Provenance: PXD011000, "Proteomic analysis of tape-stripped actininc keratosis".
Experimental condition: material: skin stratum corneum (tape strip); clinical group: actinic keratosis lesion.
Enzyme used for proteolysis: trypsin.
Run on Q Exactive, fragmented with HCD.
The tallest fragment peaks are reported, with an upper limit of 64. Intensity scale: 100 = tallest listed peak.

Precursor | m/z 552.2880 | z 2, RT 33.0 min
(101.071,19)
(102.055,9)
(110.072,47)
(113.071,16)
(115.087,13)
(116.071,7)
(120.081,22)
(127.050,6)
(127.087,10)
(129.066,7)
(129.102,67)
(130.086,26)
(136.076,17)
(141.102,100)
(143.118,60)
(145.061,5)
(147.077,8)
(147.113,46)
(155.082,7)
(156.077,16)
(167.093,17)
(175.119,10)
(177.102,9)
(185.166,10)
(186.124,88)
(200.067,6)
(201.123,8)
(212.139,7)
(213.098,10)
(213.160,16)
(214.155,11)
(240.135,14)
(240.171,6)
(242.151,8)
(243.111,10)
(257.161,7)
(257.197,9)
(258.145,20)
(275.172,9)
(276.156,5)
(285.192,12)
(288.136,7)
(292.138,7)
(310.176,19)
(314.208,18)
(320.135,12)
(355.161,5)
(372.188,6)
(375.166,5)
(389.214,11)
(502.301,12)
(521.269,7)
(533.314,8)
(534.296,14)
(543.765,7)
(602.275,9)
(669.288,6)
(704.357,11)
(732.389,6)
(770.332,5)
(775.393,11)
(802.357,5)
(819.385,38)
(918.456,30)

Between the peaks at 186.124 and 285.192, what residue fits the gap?
Spacing 99.068 -> valine (V), residue mass 99.068.

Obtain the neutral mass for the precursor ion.
That works out to 1102.561 Da: (m/z − 1.00728) × 2.

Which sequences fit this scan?
(cam)-KVDSDLNQK - highly likely, 85%

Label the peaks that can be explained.
- 186.124: b1
- 129.102: y1-H2O
- 147.113: y1
- 819.385: y7
- 918.456: y8
- 130.086: y1-NH3
- 258.145: y2-NH3
- 101.071: imm. Q
- 502.301: y4
- 285.192: b2
- 704.357: y6
- 389.214: y3
- 602.275: b5
- 275.172: y2
- 257.197: a2
- 257.161: y2-H2O
- 372.188: y3-NH3
- 802.357: y7-NH3

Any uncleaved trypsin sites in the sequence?
The enzyme failed to cut after K1, giving a count of 1.

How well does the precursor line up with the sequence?
Since the calculated m/z is 552.2882, the error works out to -0.4 ppm.